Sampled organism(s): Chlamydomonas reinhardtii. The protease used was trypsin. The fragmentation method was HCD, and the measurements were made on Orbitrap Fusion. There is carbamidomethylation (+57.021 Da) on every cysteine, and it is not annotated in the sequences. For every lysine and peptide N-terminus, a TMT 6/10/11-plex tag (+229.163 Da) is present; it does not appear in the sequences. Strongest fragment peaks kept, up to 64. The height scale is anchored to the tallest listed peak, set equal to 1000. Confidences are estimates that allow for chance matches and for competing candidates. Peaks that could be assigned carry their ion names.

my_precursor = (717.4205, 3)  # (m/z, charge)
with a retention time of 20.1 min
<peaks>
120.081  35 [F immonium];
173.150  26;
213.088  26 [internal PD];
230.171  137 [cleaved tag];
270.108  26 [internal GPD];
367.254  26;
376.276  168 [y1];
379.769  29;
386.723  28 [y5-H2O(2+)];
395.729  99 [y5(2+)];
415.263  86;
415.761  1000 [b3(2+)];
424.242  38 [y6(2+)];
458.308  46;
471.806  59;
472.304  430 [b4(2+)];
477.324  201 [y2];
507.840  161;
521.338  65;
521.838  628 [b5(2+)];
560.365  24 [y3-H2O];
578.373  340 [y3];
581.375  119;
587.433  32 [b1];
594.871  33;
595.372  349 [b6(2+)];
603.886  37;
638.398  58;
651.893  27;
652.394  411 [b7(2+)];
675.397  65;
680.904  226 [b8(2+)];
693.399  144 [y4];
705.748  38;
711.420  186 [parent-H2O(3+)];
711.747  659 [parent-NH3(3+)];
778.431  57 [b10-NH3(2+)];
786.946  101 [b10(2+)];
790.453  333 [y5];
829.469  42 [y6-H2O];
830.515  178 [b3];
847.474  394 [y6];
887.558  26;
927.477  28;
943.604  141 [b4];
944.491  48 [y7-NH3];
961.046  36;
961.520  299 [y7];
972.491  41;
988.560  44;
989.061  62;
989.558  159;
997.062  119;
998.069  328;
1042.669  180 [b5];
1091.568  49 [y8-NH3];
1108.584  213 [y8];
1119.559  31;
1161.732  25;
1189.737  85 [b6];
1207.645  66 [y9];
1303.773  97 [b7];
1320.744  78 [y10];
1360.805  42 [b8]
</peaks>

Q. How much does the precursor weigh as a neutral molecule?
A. The m/z less the proton mass (1.00728), all multiplied by 3, is 2149.240 Da.

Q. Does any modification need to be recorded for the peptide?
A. No, none.

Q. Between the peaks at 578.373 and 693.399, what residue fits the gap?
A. The separation is 115.026, consistent with aspartate (D) at residue mass 115.027.

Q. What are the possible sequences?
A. KQDIVFNGPDTTK
Certainty: 0.99

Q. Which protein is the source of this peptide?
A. 4Fe-4S ferredoxin-type domain-containing protein (CHLRE_03g204450v5, A0A2K3DZ46), residues 688 to 700.

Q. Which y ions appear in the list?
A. y1, y2, y3, y4, y5, y6, y7, y8, y9 and y10.

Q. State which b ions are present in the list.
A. b1, b3, b4, b5, b6, b7, b8 and b10.